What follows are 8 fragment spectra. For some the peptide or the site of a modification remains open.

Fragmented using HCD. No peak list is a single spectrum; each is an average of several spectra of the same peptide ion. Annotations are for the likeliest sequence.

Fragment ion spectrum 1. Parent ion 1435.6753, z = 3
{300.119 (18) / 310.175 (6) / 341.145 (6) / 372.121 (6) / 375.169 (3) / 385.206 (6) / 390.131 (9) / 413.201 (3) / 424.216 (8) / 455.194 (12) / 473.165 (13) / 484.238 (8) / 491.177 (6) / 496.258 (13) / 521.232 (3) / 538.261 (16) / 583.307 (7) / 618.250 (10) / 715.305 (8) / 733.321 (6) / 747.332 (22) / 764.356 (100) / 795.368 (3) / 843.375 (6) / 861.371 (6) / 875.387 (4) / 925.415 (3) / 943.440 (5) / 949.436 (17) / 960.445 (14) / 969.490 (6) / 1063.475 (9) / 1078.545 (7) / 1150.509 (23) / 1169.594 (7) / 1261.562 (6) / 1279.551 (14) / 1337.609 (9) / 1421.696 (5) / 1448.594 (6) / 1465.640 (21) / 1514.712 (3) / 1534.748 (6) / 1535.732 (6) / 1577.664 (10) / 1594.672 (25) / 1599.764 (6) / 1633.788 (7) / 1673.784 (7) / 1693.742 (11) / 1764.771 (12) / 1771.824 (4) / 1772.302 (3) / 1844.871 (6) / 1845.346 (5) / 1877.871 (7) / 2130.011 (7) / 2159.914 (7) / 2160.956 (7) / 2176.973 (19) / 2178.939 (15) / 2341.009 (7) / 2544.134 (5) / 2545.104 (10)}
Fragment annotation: 300.119 -> int PSD, 310.175 -> y2, 341.145 -> int PEN, 372.121 -> b3-H2O, 375.169 -> int LTC(cam), 390.131 -> b3, 413.201 -> int PSDI, 424.216 -> y3, 455.194 -> int PENN, 473.165 -> b4-H2O, 484.238 -> int PSDIA, 491.177 -> b4, 496.258 -> int KGFY, 521.232 -> y4-NH3, 538.261 -> y4, 583.307 -> int PSDIAV, 618.250 -> int PENNY, 715.305 -> b6-H2O, 733.321 -> b6, 747.332 -> y6-NH3, 764.356 -> y6, 843.375 -> b7-H2O, 861.371 -> b7, 875.387 -> y7-NH3, 949.436 -> y8, 960.445 -> b8, 1063.475 -> y9, 1150.509 -> y10, 1279.551 -> y11, 1448.594 -> y12-NH3, 1465.640 -> y12, 1534.748 -> b13, 1535.732 -> b13 isotope, 1577.664 -> y13-NH3, 1594.672 -> y13, 1633.788 -> b14, 1693.742 -> y14, 1764.771 -> y15, 1877.871 -> y16, 2159.914 -> y19-NH3, 2176.973 -> y19, 2544.134 -> y22, 2545.104 -> y22 isotope
Peptide call: EEMTKNQVSLTC(cam)LVKGFYPSDIAVEWESNGQPENNYK
How sure: very high, 99%
Elemental formula: C188H286N48O64S2

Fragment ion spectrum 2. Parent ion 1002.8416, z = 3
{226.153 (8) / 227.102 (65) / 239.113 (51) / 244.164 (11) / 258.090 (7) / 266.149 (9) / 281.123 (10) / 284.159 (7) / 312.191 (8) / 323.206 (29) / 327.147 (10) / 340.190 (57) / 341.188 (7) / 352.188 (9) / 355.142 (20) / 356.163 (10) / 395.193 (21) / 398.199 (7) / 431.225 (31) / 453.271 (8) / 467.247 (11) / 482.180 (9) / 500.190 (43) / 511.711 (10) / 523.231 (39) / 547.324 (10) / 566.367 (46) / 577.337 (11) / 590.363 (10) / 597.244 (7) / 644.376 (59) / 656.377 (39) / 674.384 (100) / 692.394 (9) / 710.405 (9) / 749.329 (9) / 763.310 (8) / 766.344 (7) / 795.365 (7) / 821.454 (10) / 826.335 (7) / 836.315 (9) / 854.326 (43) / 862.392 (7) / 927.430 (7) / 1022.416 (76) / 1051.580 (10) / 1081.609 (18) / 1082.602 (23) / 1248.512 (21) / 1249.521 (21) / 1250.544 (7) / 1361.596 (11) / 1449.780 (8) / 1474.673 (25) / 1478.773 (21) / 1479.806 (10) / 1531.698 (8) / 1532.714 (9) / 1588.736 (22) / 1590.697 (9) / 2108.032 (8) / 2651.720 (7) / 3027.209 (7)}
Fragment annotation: 226.153 -> y2-H2O, 239.113 -> b2, 244.164 -> y2, 266.149 -> int PAP, 284.159 -> int PSV, 340.190 -> int PEL, 341.188 -> int PEL isotope, 355.142 -> int C(cam)PP, 395.193 -> int PAPE, 431.225 -> int PSVF, 453.271 -> int PELL, 482.180 -> b4-H2O, 500.190 -> b4, 511.711 -> b9^2+, 523.231 -> int PPC(cam)PA, 597.244 -> b5, 826.335 -> a7, 836.315 -> b7-H2O, 854.326 -> b7, 927.430 -> b18-H2O^2+, 1022.416 -> b9, 1248.512 -> b11, 1249.521 -> b11 isotope, 1250.544 -> b11 2nd isotope, 1361.596 -> b12, 1474.673 -> b13, 1531.698 -> b14, 1532.714 -> b14 isotope, 1588.736 -> b15
Peptide call: THTC(cam)PPC(cam)PAPELLGGPSVFLFPPK(hex)PK
How sure: high, 90%
Elemental formula: C138H212N32O39S2

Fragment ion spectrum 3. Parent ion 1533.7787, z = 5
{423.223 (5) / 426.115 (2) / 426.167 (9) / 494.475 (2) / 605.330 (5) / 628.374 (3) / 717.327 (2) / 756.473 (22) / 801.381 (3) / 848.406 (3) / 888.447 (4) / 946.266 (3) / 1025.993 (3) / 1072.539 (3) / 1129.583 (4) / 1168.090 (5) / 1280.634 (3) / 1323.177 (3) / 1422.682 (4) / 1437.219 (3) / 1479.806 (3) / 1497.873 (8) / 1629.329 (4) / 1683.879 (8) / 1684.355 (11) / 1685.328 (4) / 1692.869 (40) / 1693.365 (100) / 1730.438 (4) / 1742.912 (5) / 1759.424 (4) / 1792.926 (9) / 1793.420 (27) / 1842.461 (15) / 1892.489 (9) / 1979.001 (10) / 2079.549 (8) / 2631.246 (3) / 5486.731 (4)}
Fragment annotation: 423.223 -> int PEPV, 426.167 -> b3, 628.374 -> y5, 756.473 -> y6, 848.406 -> b7, 1437.219 -> b27^2+, 1479.806 -> y13-H2O, 1497.873 -> y13, 1683.879 -> y30-H2O^2+, 1684.355 -> y30-NH3^2+, 1692.869 -> y30^2+, 1693.365 -> y30^2+ isotope, 1792.926 -> y32^2+, 1793.420 -> y32^2+ isotope, 1842.461 -> y33^2+, 1979.001 -> y36^2+
Peptide call: DYFPEPVTVSWNSGALTSGVHTFPAVLQSSGLYSLSSVVTVPSSSLGTQTYIC(cam)NVNHKPSNTKVDKRVEPK
How sure: low, 60%

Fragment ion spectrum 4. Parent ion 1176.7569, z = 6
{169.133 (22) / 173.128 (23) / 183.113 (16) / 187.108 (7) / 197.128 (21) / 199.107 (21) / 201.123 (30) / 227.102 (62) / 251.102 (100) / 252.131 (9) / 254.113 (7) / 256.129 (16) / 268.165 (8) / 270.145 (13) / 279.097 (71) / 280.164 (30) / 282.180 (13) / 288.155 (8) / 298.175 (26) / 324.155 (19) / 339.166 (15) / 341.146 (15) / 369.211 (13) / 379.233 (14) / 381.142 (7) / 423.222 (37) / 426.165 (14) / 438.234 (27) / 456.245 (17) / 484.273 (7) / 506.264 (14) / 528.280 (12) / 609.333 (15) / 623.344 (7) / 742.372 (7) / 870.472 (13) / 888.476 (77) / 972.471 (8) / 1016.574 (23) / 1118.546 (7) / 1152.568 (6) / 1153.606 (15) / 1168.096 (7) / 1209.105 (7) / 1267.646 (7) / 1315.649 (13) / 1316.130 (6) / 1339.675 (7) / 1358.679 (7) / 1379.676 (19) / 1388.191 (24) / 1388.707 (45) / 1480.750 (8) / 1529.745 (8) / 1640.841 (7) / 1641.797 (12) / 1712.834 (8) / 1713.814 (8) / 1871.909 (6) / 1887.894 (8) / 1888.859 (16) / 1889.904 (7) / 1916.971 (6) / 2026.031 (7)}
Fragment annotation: 169.133 -> int PV-CO, 173.128 -> int VT-CO, 183.113 -> int VT-H2O, 187.108 -> int VS, 197.128 -> int PV, 199.107 -> int PE-CO, 201.123 -> int VT, 227.102 -> int PE, 251.102 -> a2, 268.165 -> int PAV, 270.145 -> int TVS-H2O, 279.097 -> b2, 280.164 -> int PVT-H2O, 288.155 -> int TVS, 298.175 -> int PVT, 324.155 -> int PEP, 423.222 -> y11^3+, 426.165 -> b3, 456.245 -> y12^3+, 484.273 -> int PVTVS, 506.264 -> int QTYI, 528.280 -> int PSNTK, 623.344 -> int PEPVTV, 870.472 -> y8-H2O, 888.476 -> y8, 1016.574 -> y9, 1152.568 -> y20^2+, 1153.606 -> y10, 1209.105 -> y21^2+, 1267.646 -> y11, 1339.675 -> y24^2+, 1379.676 -> y25-NH3^2+, 1388.191 -> y25^2+, 1388.707 -> y25^2+ isotope, 1480.750 -> y13, 1640.841 -> y14, 1889.904 -> b36-NH3^2+, 1916.971 -> y16
Peptide call: DYFPEPVTVSWNSGALTSGVHTFPAVLQSSGLYSLSSVVTVPSSSLGTQTYIC(cam)NVNHKPSNTKVDK
How sure: low, 60%

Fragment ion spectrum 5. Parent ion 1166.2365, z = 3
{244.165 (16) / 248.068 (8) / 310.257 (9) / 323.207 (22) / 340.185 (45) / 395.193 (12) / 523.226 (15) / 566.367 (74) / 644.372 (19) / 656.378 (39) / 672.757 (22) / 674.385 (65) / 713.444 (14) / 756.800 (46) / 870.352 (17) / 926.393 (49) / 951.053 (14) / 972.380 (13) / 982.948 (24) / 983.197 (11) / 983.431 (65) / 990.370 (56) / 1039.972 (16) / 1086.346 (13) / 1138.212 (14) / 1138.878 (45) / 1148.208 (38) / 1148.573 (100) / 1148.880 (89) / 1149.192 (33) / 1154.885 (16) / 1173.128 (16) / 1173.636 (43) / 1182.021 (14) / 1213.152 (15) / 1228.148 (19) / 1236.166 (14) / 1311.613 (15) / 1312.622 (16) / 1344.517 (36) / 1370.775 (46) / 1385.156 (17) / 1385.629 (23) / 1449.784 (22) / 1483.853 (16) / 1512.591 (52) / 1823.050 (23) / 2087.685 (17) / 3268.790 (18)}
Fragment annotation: 244.165 -> y2, 248.068 -> b2, 340.185 -> int PEL, 395.193 -> int PAPE, 523.226 -> int PPC(cam)PA, 672.757 -> b11^2+, 756.800 -> b13^2+, 926.393 -> b16^2+, 972.380 -> b8-H2O, 982.948 -> b17^2+, 990.370 -> b8, 1039.972 -> b19^2+, 1148.573 -> y20-NH3^2+, 1311.613 -> b24^2+, 1344.517 -> b11, 1385.156 -> b25^2+, 1512.591 -> b13
Peptide call: SC(cam)DKTHTC(cam)PPC(cam)PAPELLGGPSVFLFPPK(hex)PK
How sure: high, 90%
Elemental formula: C156H242N38O47S3

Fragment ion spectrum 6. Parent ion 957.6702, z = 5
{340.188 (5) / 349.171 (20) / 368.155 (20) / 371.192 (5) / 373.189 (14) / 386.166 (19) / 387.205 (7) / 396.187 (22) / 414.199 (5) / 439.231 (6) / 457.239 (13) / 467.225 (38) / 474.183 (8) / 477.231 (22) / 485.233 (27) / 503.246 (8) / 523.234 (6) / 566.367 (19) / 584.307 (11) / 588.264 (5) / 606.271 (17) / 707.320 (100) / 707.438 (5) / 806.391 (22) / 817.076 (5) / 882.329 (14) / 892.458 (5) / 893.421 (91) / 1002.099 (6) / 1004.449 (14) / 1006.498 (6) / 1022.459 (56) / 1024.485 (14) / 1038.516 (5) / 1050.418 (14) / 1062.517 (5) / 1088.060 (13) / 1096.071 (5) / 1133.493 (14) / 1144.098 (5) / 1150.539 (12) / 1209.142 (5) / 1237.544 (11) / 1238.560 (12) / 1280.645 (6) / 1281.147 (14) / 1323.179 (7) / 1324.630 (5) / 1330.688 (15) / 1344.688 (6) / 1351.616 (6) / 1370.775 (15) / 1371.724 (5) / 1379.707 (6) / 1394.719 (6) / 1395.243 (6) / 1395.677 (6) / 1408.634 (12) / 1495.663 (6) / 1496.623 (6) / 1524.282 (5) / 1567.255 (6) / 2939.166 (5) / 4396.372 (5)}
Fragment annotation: 349.171 -> y3, 373.189 -> int VC(cam)L, 386.166 -> b5-H2O, 387.205 -> int C(cam)LL, 414.199 -> int DNAL, 457.239 -> int KVDN, 474.183 -> int TEQD, 477.231 -> y4, 485.233 -> b6-H2O, 503.246 -> b6, 584.307 -> b7-H2O, 588.264 -> y5-H2O, 606.271 -> y5, 707.320 -> y6, 806.391 -> y7, 893.421 -> y8, 1004.449 -> y9-H2O, 1022.459 -> y9, 1133.493 -> y10-NH3, 1150.539 -> y10, 1237.544 -> y11, 1238.560 -> y11 isotope, 1351.616 -> y12, 1408.634 -> y13, 1495.663 -> y14
Peptide call: SGTASVVC(cam)LLNNFYPREAKVQWKVDNALQSGNSQESVTEQDSK
How sure: high, 90%
Elemental formula: C204H323N59O72S

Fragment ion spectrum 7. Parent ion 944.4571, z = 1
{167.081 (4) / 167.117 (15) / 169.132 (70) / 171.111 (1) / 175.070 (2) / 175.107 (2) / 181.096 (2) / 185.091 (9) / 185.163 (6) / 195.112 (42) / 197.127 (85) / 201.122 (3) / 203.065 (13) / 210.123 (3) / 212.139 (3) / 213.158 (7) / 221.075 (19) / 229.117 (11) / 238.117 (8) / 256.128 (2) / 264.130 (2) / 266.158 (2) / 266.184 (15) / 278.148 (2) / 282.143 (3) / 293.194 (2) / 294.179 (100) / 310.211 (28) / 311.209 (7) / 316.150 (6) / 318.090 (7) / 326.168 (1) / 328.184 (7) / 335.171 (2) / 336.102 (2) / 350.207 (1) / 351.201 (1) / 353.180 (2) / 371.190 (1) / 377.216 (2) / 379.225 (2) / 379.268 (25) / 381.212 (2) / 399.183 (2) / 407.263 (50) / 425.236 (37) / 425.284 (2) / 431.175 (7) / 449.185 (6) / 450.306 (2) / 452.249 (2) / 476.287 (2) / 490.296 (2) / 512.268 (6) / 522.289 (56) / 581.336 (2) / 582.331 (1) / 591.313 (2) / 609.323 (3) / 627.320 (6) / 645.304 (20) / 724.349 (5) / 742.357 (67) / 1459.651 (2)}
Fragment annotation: 175.107 -> a2, 203.065 -> y2-H2O, 221.075 -> y2, 318.090 -> y3-H2O, 336.102 -> y3, 431.175 -> y4-H2O, 449.185 -> y4, 645.304 -> y6, 724.349 -> y7-H2O, 742.357 -> y7
Peptide call: TTPPVLDSD
How sure: very high, 99%
Elemental formula: C40H65N9O17

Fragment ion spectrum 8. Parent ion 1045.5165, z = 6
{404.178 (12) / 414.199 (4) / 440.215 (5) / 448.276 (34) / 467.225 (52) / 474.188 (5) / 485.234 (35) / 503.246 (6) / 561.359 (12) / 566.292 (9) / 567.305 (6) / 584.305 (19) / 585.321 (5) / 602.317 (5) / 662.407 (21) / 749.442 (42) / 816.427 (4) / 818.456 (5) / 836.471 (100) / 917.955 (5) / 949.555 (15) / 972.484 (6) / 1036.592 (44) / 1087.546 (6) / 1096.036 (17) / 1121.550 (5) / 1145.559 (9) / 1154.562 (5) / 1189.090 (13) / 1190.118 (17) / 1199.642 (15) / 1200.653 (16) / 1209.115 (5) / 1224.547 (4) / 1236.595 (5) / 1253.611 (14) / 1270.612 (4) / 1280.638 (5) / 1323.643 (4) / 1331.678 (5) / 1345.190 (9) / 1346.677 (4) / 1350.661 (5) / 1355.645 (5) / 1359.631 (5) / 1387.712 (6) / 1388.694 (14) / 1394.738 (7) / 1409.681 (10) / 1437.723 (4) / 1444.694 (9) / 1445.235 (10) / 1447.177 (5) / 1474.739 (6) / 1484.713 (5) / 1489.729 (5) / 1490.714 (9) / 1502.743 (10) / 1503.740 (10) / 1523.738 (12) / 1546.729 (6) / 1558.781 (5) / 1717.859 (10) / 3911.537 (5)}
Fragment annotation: 404.178 -> b5, 414.199 -> int DNAL, 448.276 -> y4, 474.188 -> int TEQD, 485.234 -> b6-H2O, 503.246 -> b6, 561.359 -> y5, 584.305 -> b7-H2O, 602.317 -> b7, 662.407 -> y6, 749.442 -> y7, 818.456 -> y8-H2O, 836.471 -> y8, 949.555 -> y9, 972.484 -> y18-NH3^2+, 1036.592 -> y10, 1087.546 -> y20-NH3^2+, 1096.036 -> y20^2+, 1145.559 -> y21^2+, 1189.090 -> y22^2+, 1199.642 -> y11, 1200.653 -> y11 isotope, 1253.611 -> y23^2+, 1346.677 -> b13-NH3, 1387.712 -> y13, 1409.681 -> y26-NH3^2+, 1484.713 -> y14-H2O, 1502.743 -> y14, 1503.740 -> y14 isotope, 1546.729 -> b42^3+, 1717.859 -> y16
Peptide call: SGTASVVC(cam)LLNNFYPREAKVQWKVDNALQSGNSQESVTEQDSKDSTYSLSSTLTLSK
How sure: high, 90%
Elemental formula: C268H428N74O97S